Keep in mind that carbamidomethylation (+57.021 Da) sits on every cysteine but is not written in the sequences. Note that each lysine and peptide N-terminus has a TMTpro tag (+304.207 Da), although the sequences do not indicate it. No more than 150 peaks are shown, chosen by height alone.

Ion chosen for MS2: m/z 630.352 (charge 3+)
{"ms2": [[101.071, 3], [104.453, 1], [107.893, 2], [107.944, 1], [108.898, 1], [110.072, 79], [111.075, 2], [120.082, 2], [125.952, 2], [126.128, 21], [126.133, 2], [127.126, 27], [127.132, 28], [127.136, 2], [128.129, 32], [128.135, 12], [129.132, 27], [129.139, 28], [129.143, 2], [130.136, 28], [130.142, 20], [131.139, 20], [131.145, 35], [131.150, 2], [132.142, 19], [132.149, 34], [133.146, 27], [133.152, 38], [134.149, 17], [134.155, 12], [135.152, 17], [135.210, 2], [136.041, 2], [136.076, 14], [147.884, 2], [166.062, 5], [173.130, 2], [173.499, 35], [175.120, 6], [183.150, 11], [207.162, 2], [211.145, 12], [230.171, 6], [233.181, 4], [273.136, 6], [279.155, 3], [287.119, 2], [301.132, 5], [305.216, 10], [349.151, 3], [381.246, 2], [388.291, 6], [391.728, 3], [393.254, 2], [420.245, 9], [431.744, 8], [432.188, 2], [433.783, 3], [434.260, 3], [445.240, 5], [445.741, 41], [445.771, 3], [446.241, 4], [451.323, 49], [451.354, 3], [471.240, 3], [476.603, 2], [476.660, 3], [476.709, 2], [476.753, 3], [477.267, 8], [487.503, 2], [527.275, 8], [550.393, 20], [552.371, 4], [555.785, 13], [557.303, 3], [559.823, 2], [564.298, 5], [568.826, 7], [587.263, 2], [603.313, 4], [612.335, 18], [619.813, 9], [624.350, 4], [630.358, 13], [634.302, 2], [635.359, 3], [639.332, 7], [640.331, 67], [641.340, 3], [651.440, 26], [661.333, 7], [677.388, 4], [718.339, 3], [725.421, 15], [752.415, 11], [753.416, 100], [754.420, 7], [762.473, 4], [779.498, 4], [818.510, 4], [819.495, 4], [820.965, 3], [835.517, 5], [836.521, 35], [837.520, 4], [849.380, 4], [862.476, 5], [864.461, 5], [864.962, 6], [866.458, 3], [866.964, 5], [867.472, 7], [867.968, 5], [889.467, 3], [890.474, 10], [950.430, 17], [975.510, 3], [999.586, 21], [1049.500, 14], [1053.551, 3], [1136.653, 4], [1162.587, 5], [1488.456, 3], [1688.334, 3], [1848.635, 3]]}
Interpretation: DGYIHYGQTVK
Certainty: near certain, 99%
PTMs: only the fixed ones
Chemical formula: C74[13C]14H135N17[15N]4O24
Share of listed intensity explained: 79%
Ion assignments:
101.07 → immonium Q
110.07 → immonium H
111.08 → immonium H isotope
126.13 → tag reporter
126.13 → tag reporter
127.13 → tag reporter
127.13 → tag reporter
127.14 → tag reporter
128.13 → tag reporter
128.14 → tag reporter
129.13 → tag reporter
129.14 → tag reporter
129.14 → tag reporter
130.14 → tag reporter
130.14 → tag reporter
131.14 → tag reporter
131.15 → tag reporter
131.15 → tag reporter
132.14 → tag reporter
132.15 → tag reporter
133.15 → tag reporter
133.15 → tag reporter
134.15 → tag reporter
134.16 → tag reporter
135.15 → tag reporter
136.08 → immonium Y
273.14 → HY-CO internal
301.13 → HY internal
305.22 → intact tag
349.15 → YGQ internal
381.25 → y4-H2O++
420.25 → b1
445.74 → b5++
446.24 → b5++ isotope
451.32 → y1
471.24 → GYIH internal
477.27 → b2
527.28 → b6++
550.39 → y2
555.79 → b7++
559.82 → y7-H2O++
568.83 → y7++
612.34 → a3
619.81 → b8++
624.35 → p-H2O+++
630.36 → p+++
640.33 → b3
641.34 → b3 isotope
651.44 → y3
661.33 → b9-H2O++
725.42 → a4
753.42 → b4
754.42 → b4 isotope
762.47 → y4-NH3
779.50 → y4
818.51 → y5-H2O
819.50 → y5-NH3
836.52 → y5
837.52 → y5 isotope
862.48 → a5
890.47 → b5
999.59 → y6
1136.65 → y7

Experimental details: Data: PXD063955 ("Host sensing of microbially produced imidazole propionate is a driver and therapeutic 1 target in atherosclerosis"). The origin of the sample is Mus musculus. Digested with trypsin. Fragmentation was carried out by HCD, with Orbitrap Fusion as the instrument.